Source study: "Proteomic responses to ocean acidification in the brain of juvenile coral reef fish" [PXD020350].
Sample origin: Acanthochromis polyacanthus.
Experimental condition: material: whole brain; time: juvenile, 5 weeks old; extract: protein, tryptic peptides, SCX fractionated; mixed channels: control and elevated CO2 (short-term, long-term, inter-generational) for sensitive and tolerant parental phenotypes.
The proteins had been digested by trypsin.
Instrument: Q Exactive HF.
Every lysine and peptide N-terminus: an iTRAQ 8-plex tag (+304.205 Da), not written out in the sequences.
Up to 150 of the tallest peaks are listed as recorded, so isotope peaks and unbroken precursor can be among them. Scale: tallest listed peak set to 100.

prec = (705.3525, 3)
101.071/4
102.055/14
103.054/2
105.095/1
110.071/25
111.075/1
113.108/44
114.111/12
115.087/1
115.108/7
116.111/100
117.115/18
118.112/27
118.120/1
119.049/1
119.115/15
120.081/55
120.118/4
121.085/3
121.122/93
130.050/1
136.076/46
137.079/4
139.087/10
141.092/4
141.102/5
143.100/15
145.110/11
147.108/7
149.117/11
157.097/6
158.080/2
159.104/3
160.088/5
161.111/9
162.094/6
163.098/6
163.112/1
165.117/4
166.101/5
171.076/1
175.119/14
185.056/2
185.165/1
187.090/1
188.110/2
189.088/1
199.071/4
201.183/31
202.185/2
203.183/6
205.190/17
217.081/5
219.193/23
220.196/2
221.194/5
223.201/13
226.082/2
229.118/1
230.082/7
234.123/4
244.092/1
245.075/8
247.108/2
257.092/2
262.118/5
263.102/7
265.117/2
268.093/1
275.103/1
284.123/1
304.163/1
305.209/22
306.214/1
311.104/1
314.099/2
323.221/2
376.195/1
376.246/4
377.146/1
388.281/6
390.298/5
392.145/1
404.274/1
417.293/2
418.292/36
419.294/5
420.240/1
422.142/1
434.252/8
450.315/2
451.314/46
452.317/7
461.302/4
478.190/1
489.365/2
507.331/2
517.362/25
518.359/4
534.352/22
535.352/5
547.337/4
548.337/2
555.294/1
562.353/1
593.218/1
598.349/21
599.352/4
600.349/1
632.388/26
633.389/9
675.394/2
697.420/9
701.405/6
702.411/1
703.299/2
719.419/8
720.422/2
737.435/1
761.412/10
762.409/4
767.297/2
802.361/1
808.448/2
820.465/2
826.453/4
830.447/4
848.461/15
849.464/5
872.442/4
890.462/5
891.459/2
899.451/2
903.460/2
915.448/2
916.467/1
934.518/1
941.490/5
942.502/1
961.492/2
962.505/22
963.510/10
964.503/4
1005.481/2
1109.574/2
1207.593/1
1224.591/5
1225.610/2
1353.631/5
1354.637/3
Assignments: 451.314 y1 +K, 598.349 y2 +M[Oxidation], 761.412 y3 +Y, 890.462 y4 +E, 1005.481 y5 +D, 418.292 b1 +L, 517.362 b2 +V, 632.388 b3 +D, 719.419 b4 +S, 848.461 b5 +E, 962.505 b6 +N, 1109.574 b7 +F, 1224.591 b8 +D, 1353.631 b9 +E, 534.352 y2-CH4SO, 826.453 y4-CH4SO, 872.442 y4-H2O, 701.405 b4-H2O, 830.447 b5-H2O, 390.298 a1, 489.365 a2, 820.465 a5, 392.145 int. FDE, 478.190 int. SENF, 102.055 immonium E, 136.076 immonium Y, 305.209 intact tag, 113.108 tag reporter, 114.111 tag reporter, 115.108 tag reporter, 116.111 tag reporter, 117.115 tag reporter, 118.112 tag reporter, 118.120 tag reporter, 119.115 tag reporter, 120.118 tag reporter, 121.122 tag reporter, 137.079 immonium Y iso1, 306.214 intact tag iso1, 419.294 b1 iso1, 452.317 y1 iso1, 535.352 y2-CH4SO iso1, 599.352 y2 iso1, 633.389 b3 iso1, 702.411 b4-H2O iso1, 720.422 b4 iso1, 762.409 y3 iso1, 849.464 b5 iso1, 891.459 y4 iso1, 963.510 b6 iso1, 1354.637 b9 iso1
Candidate sequences:
1. LVDSENFDEYM[Oxidation]K, probability 0.90
PTMs: oxidation on M11; Elemental formula: C79[13C]14H144N20[15N]2O31S; Theoretical neutral mass: 2113.0499 Da; Error: -6.7 ppm; Matched intensity: 61%; Bonds covered: 11 of 11; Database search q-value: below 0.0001; From protein: Cellular retinoic acid-binding protein 1 (A0A3Q1GP87); Order taken from the database: none